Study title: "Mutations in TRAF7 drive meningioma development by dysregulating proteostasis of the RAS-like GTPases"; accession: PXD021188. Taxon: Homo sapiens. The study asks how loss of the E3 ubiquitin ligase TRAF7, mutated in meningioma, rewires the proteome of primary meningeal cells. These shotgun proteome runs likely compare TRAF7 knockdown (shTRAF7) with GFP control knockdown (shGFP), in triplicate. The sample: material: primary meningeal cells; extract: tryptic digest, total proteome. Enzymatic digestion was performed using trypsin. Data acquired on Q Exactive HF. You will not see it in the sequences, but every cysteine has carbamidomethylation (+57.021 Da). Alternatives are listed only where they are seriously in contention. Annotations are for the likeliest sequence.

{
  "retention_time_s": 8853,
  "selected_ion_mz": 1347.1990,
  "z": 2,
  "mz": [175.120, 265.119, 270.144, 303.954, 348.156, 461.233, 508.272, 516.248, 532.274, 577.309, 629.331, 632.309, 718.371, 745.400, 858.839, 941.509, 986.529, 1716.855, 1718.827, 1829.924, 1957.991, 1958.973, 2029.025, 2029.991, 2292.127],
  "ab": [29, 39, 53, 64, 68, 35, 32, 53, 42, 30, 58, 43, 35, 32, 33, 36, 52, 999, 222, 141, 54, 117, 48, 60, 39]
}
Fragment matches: 175.120 is y1; 265.119 is int TY; 270.144 is b3-H2O; 632.309 is y5; 718.371 is b7-H2O; 745.400 is y6; 986.529 is y8; 1716.855 is y15; 1829.924 is y16; 1957.991 is y17; 2029.025 is y18
Sequence: SVTYTLAQLPCASMALQILWEAAR (probable)
Error: +4.4 ppm; Matched intensity: 63%; Protein: Prostaglandin E synthase (PTGES, O14684); Residues: 127-150; Species: Homo sapiens; Precursor neutral mass: 2692.383 Da; Order not fixed by the main ion series: S1-L6, P10-L16, Q17-I18, W20-A23